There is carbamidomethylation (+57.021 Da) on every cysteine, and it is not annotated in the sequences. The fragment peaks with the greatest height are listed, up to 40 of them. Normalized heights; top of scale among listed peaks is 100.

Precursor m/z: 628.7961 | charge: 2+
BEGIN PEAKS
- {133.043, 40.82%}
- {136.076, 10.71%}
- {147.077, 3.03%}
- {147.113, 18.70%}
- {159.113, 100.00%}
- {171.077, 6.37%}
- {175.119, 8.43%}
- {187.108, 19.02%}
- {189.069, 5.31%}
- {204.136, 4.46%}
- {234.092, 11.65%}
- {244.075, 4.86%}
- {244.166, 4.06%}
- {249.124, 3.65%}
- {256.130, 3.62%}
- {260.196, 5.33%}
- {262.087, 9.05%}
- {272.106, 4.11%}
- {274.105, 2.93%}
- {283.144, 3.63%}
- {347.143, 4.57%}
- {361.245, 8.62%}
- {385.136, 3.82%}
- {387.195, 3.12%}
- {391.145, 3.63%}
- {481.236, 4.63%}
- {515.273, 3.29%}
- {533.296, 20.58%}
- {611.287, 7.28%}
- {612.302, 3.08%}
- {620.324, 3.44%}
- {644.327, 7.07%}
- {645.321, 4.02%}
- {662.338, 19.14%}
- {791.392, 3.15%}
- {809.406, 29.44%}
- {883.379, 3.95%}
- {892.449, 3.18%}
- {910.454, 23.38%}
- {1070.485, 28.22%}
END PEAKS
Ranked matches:
- SVCTFEGN[Deamidated]TLK (0.98)
Modifications: deamidation on N8; Error: +1.7 ppm; Share of listed intensity explained: 79%; Bonds covered: 8 of 10; Precursor neutral mass: 1255.578 Da
Matched peaks: 133.043 -> C(cam) immonium, 147.113 -> y1+, 159.113 -> a2+, 187.108 -> b2+, 234.092 -> internal CT-CO, 244.075 -> internal CT-H2O, 249.124 -> internal TF, 260.196 -> y2+, 262.087 -> internal CT, 274.105 -> internal GN[Deamidated]T, 347.143 -> b3+, 361.245 -> y3+, 533.296 -> y5+, 644.327 -> y6-H2O+, 662.338 -> y6+, 791.392 -> y7-H2O+, 809.406 -> y7+, 892.449 -> y8-H2O+, 910.454 -> y8+, 1070.485 -> y9+

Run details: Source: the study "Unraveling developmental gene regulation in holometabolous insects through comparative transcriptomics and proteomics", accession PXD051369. Sample species: Bombyx mori. Experimental condition: material: whole animal; time: pupa, day 3 post-pupation; stage: pupa. Digest: trypsin. The fragmentation method was HCD, and the measurements were made on Orbitrap Exploris 480.